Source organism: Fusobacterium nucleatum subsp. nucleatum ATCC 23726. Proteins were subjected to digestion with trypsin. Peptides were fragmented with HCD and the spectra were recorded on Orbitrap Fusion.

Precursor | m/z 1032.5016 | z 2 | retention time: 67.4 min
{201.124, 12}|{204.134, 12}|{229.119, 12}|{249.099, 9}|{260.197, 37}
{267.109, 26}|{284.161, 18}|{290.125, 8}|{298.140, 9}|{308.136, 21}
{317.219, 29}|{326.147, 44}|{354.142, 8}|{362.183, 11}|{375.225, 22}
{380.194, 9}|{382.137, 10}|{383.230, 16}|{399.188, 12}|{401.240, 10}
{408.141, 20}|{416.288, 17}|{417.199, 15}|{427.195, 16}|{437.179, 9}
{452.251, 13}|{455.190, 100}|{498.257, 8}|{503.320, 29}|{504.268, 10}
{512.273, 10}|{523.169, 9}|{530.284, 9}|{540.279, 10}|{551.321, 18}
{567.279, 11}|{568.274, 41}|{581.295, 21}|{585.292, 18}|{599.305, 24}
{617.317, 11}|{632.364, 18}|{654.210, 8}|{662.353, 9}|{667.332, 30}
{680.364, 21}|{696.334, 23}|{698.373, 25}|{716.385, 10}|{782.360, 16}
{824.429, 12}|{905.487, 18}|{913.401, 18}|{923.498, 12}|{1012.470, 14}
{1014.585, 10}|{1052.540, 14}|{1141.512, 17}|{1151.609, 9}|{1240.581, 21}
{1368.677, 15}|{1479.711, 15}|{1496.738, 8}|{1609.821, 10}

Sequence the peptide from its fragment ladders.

The precursor sits at m/z 1032.5016 with charge 2+, so the neutral mass is 2062.989 Da.

y series read C-terminus first; origin at water plus a proton (19.018):
y2 260.197: +241.179 = possibly K + L/I
y3 375.225: +115.028 = D
y4 504.268: +129.043 = E
y5 667.332: +163.064 = Y
y6 782.360: +115.028 = D
y7 913.401: +131.041 = M
y8 1012.470: +99.069 = V
y9 1141.512: +129.042 = E
y10 1240.581: +99.069 = V
y11 1368.677: +128.096 = K
y12 1496.738: +128.061 = Q
y13 1609.821: +113.083 = L/I
Gap from the last y ion to MH+: 454.17 = a stretch of undetermined residues

Stepping through the b ions from the N-terminus, beginning from a proton (1.007):
b 326.147: +325.140 = a stretch of undetermined residues
b 455.190: +129.043 = E
b 568.274: +113.084 = L/I
b 696.334: +128.060 = Q
b 824.429: +128.095 = K
b 923.498: +99.069 = V
b 1052.540: +129.042 = E
b 1151.609: +99.069 = V

Putting the steps together: [325.140]ELQKVEVMDYED[241.179]. This is not a full sequence. Read L as L or I.

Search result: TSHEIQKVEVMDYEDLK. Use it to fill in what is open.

325.140: TSH, 325.139 by calculation
241.179: LK, 241.179 by calculation
The peptide's calculated mass is 2062.988 Da.

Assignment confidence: 99%
Peak labels: 455.19 (b4), 326.15 (b3), 568.27 (b5), 260.20 (y2), 667.33 (y5), 267.11 (internal HE), 696.33 (b6), 375.23 (y3), 308.14 (b3-H2O), 1240.58 (y10), 408.14 (internal DYE), 913.40 (y7), 905.49 (b8-H2O), 1141.51 (y9), 427.20 (a4), 782.36 (y6), 1368.68 (y11), 1479.71 (y12-NH3), 1012.47 (y8), 1052.54 (b9), 229.12 (internal VE), 201.12 (internal VE-CO), 824.43 (b7), 923.50 (b8), 362.18 (internal HEI-H2O), 540.28 (a5), 504.27 (y4), 1609.82 (y13), 523.17 (internal DYED), 1151.61 (b10), 437.18 (b4-H2O), 249.10 (internal HE-H2O), 380.19 (internal HEI), 1496.74 (y12), 354.14 (internal SHE)